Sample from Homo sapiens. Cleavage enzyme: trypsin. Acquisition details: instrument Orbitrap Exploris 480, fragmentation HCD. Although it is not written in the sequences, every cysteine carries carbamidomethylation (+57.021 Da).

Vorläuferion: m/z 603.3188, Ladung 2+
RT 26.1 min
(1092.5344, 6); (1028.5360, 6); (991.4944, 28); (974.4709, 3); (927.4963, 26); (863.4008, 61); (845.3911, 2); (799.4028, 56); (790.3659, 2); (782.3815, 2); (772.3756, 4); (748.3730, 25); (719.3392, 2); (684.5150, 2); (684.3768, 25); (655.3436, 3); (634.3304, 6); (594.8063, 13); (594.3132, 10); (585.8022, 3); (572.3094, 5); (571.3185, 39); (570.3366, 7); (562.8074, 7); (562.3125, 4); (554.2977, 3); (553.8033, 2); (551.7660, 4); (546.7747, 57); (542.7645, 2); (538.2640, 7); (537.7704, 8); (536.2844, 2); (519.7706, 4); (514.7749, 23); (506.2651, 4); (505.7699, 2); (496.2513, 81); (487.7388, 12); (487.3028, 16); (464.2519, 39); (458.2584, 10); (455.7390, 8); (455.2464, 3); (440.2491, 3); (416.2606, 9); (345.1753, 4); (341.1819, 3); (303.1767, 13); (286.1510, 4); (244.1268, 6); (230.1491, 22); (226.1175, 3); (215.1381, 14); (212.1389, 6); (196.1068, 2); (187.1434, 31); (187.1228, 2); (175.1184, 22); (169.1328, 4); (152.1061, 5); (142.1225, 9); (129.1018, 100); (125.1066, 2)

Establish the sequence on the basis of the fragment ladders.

The precursor has m/z 603.3188 and charge 2+, which gives a neutral mass of 1204.623 Da.

y ions, from the C-terminus, starting at water plus a proton (19.018):
y1 175.1184: +156.1006 = R
y2 303.1767: +128.0583 = Q
y3 416.2606: +113.0839 = L/I
y5 634.3304: +218.0698 = possibly A + M(+15.99), or M + S
y6 748.3730: +114.0426 = N
y7 863.4008: +115.0278 = D
y8 991.4944: +128.0936 = K
y9 1092.5344: +101.0400 = T
MH+ - last y ion: 113.10 = L/I

Reading from the N-terminal end, the b series starts at a proton (1.007):
b2 215.1381: +214.1308 = possibly L/I + T
b4 458.2584: +243.1203 = possibly D + K, or G + W, or R + S
b6 719.3392: +261.0808 = possibly C(+57.02) + T, or M(+15.99) + N
b7 790.3659: +71.0267 = A
Last b -> MH+ - H2O (whole peptide): 397.25 = residues not identified by this step

Joining the ladders at b 719.3392 and y 634.3304: 147.03 = M(+15.99)

matched_peptide = LTKDNM[Oxidation]ALQR; calculated_mass = 1204.623 Da. Telling L from I takes more than these masses.

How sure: 0.99
Peak assignments: 496.2513: y8^2 | 863.4008: y7 | 546.7747: y9^2 | 799.4028: y7-CH4SO | 464.2519: y8-CH4SO^2 | 571.3185: precursor-CH4SO^2 | 187.1434: a2 | 991.4944: y8 | 927.4963: y8-CH4SO | 684.3768: y6-CH4SO | 748.3730: y6 | 514.7749: y9-CH4SO^2 | 230.1491: internal-TK | 175.1184: y1 | 215.1381: b2 | 594.8063: precursor-NH3^2 | 303.1767: y2 | 487.7388: y8-NH3^2 | 594.3132: precursor-H2O^2 | 458.2584: b4 | 416.2606: y3 | 537.7704: y9-H2O^2 | 570.3366: y5-CH4SO | 538.2640: y9-NH3^2 | 634.3304: y5 | 1092.5344: y9 | 212.1389: internal-TK-H2O | 244.1268: internal-KD | 286.1510: y2-NH3 | 345.1753: internal-TKD | 440.2491: b4-H2O | 974.4709: y8-NH3 | 790.3659: b7 | 719.3392: b6 | 845.3911: y7-H2O